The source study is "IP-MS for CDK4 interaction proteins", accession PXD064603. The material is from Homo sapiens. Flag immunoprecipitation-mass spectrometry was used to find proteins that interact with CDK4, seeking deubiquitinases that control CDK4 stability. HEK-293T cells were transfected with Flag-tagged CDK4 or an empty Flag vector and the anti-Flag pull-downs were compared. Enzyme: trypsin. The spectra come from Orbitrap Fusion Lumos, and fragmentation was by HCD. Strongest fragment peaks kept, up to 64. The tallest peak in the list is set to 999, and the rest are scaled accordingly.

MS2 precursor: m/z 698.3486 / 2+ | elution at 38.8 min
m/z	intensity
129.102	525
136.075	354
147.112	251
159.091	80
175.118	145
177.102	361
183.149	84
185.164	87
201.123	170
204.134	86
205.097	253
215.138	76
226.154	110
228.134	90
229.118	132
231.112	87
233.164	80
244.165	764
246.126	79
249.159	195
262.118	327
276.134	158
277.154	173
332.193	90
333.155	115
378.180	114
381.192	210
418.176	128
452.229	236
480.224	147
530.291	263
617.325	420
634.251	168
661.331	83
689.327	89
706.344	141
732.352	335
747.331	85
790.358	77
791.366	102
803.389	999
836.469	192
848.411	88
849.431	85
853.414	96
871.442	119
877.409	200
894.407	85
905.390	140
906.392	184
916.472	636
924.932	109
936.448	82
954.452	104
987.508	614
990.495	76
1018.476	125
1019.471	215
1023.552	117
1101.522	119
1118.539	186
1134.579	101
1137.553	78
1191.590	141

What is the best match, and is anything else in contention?
GFGFAIADSPTGQK
Assignment confidence: confident
Next best: none close

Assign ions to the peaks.
129.102 = y1-H2O, 147.112 = y1, 177.102 = a2, 205.097 = b2, 262.118 = b3, 276.134 = int. GFA, 332.193 = y3, 452.229 = a5, 480.224 = b5, 530.291 = y5, 617.325 = y6, 661.331 = y13-NH3 2+, 732.352 = y7, 803.389 = y8, 916.472 = y9, 987.508 = y10, 1134.579 = y11, 1191.590 = y12

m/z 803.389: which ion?
At m/z 803.389 the ion is y8, which denotes the last 8 residues (ADSPTGQK), charge 1+.

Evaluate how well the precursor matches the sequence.
Taking 698.3488 as the calculated m/z, the error equals -0.3 ppm.